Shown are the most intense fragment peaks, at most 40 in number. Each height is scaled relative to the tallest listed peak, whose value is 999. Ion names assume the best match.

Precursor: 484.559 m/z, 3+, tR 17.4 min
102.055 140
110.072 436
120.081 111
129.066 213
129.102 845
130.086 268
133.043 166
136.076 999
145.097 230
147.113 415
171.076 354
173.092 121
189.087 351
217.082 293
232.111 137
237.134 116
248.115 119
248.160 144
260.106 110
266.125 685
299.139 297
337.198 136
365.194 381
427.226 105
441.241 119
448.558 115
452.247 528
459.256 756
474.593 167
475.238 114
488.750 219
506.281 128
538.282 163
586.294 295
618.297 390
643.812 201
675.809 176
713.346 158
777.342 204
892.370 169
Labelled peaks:
y1	147.113
y2	248.160
y4	459.256
y8(2+)	488.750
y9(2+)	538.282
y10(2+)	618.297
y11(2+)	675.809
b2	217.082
y1-18	129.102
y1-17	130.086
y3-17(2+)	173.092
y4-18	441.241
y9-64(2+)	506.281
y10-64(2+)	586.294
y11-64(2+)	643.812
a2	189.087
imm C(cam)	133.043
Assignment: TDC[Carbamidomethyl]VVM[Oxidation]RDPNTK
Posterior probability: 0.99
Close rivals: none
Modifications: carbamidomethylation on C3 and oxidation on M6
Calculated monoisotopic mass: 1450.6544 Da
Cleavages seen: 7 of 11
Order taken from the database: V5-D8, P9-N10

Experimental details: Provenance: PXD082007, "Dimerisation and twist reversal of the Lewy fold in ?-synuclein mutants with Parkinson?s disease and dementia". Source species: Homo sapiens. Recorded for this sample: material: brain; extract: sarkosyl-insoluble fraction; method: label-free LC-MS/MS, Q Exactive Plus. Protease: trypsin. The fragmentation method was HCD.